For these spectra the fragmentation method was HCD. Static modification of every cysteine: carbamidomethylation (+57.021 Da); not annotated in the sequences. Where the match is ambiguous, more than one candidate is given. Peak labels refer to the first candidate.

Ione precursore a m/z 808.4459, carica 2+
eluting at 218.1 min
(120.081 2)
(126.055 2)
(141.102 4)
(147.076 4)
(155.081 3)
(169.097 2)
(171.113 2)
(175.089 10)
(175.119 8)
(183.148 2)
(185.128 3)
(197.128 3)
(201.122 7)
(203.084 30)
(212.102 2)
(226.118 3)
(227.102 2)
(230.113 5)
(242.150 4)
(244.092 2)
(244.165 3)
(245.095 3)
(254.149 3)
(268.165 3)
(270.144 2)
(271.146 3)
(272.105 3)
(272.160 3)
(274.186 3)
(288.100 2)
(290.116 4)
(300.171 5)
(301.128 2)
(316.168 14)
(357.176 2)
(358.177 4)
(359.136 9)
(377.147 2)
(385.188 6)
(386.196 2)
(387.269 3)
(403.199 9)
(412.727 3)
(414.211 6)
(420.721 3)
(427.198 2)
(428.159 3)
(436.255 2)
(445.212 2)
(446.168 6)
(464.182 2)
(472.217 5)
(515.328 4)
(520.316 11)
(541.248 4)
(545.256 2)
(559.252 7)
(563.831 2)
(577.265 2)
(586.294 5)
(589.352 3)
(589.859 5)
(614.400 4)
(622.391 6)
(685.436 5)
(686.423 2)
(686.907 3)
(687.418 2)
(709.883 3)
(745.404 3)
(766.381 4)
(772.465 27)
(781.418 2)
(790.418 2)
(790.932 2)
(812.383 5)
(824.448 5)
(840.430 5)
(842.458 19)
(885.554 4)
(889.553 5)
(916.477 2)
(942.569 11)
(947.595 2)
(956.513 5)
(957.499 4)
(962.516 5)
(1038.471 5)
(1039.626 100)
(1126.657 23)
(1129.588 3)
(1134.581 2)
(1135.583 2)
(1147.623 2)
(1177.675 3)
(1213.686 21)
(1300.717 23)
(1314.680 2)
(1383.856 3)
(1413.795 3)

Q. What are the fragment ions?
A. y1 +R 175.119, y2 +V 274.186, y3 +L 387.269, y4 +Q 515.328, y5 +V 614.400, y6 +A 685.436, y7 +S 772.465, y8 +I 885.554, y9 +G 942.569, y10 +P 1039.626, y10++ 520.316, y11 +S 1126.657, y11++ 563.831, y12 +S 1213.686, y13 +S 1300.717, y14 +L 1413.795, b2 +MA 203.084, b3 +L 316.168, b4 +S 403.199, b6 +SS 577.265, b4-H2O 385.188, b5-H2O 472.217, b6-H2O 559.252, a2 175.089, int PG 155.081, int GI 171.113, int AL 185.128, int LS 201.122, int QL 242.150, int ALS-H2O 254.149, int PGI 268.165, int ALS 272.160

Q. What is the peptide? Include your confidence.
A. MALSSSPGISAVQLVR (confidence 0.99)